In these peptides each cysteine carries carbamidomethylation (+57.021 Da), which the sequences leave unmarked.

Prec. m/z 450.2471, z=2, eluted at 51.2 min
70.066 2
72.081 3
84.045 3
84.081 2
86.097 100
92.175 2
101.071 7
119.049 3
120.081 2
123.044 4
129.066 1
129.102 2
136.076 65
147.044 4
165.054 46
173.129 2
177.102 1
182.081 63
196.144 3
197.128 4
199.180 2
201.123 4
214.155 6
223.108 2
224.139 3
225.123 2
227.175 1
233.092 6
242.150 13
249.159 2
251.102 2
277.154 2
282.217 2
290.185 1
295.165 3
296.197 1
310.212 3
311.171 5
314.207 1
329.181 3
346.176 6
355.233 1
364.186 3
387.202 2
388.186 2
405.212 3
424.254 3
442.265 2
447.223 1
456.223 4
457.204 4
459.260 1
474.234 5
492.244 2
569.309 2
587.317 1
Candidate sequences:
1) QLYSLLY (confident, 99%)
Mods: none
Theoretical neutral mass: 898.4800 Da
Error: -0.4 ppm
Intensity explained: 73%
Bond coverage: 5 of 6
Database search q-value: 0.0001
From protein: Thioredoxin (VSAL_I0804, B6EHI9)
Protein positions: 278-284
Taxon: Aliivibrio salmonicida
Precursor neutral mass: 898.480 Da
Labelled peaks: [(182.08, "y1 +Y"), (295.17, "y2 +L"), (242.15, "b2 +QL"), (405.21, "b3 +Y"), (492.24, "b4 +S"), (277.15, "y2-H2O"), (224.14, "b2-H2O"), (225.12, "b2-NH3"), (387.20, "b3-H2O"), (388.19, "b3-NH3"), (474.23, "b4-H2O"), (587.32, "b5-H2O"), (101.07, "a1"), (214.16, "a2"), (173.13, "int(SL-CO)"), (199.18, "int(LL-CO)"), (201.12, "int(SL)"), (223.11, "int(YS-CO)"), (227.18, "int(LL)"), (233.09, "int(YS-H2O)"), (251.10, "int(YS)"), (296.20, "int(SLL-H2O)"), (314.21, "int(SLL)"), (346.18, "int(LYS-H2O)"), (364.19, "int(LYS)"), (84.05, "imm. Q-NH3"), (86.10, "imm. L/I"), (136.08, "imm. Y")]

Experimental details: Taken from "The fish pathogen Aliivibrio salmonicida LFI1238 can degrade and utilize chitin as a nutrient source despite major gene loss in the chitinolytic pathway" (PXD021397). Taxon: Aliivibrio salmonicida LFI1238. Sample conditions: strain: LFI1238; medium: minimal medium with 1% beta-chitin as sole carbon source; time: mid-exponential phase. Proteolysis was carried out with trypsin. These are HCD spectra acquired on Q Exactive.